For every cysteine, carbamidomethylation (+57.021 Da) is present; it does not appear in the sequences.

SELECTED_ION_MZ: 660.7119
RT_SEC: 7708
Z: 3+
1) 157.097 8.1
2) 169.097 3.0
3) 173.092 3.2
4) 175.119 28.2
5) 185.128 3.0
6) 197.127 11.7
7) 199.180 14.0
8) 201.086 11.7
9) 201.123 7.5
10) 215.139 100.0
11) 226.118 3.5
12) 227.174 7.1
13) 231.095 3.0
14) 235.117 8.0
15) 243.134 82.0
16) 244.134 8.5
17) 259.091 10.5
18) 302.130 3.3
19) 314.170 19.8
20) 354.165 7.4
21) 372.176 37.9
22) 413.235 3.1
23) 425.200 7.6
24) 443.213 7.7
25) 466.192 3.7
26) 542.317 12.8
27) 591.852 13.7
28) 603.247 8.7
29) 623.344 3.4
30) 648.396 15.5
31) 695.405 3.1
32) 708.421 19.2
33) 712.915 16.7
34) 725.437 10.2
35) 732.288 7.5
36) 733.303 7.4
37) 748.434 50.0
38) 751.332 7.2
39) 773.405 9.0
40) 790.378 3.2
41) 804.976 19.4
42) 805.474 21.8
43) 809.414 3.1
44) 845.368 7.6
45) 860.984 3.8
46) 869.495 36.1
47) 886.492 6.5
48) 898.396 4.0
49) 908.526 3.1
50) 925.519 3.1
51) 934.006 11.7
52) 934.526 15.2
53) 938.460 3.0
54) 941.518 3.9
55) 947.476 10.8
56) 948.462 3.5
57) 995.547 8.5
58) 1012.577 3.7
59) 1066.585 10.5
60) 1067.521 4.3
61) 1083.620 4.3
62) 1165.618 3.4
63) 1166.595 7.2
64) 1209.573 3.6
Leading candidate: LEEIAELVASSLPSPLRR (very high, 99%)
Modifications: none
Elemental formula: C87H150N24O28
Theoretical neutral mass: 1979.1051 Da
Precursor mass error: +4.4 ppm
Matched intensity: 69%
Source protein: Serine/threonine-protein phosphatase 4 regulatory subunit 3A (PPP4R3A, Q6IN85)
Taxon: Homo sapiens
Observed mass: 1979.114 Da
Residues the ladder does not order: L1-E2, A9-L12, P13-R17
Assignments: y1 at 175.12; y6 at 725.44; y10 at 1083.62; y10^2 at 542.32; y11^2 at 591.85; y12^2 at 648.40; y13^2 at 712.92; y14^2 at 748.43; y15^2 at 804.98; y16^2 at 869.50; b2 at 243.13; b3 at 372.18; y6-NH3 at 708.42; y8-NH3 at 908.53; y16-NH3^2 at 860.98; b3-H2O at 354.17; a2 at 215.14; AE-CO internal at 173.09; IA internal at 185.13; AE internal at 201.09; SL internal at 201.12; EE-CO internal at 231.10; EE internal at 259.09; EIA internal at 314.17; EEIA internal at 443.21; y15^2+i at 805.47

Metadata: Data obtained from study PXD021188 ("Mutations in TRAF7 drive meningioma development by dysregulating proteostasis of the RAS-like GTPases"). The sample was taken from Homo sapiens. The digestion used trypsin. Instrument = Q Exactive HF.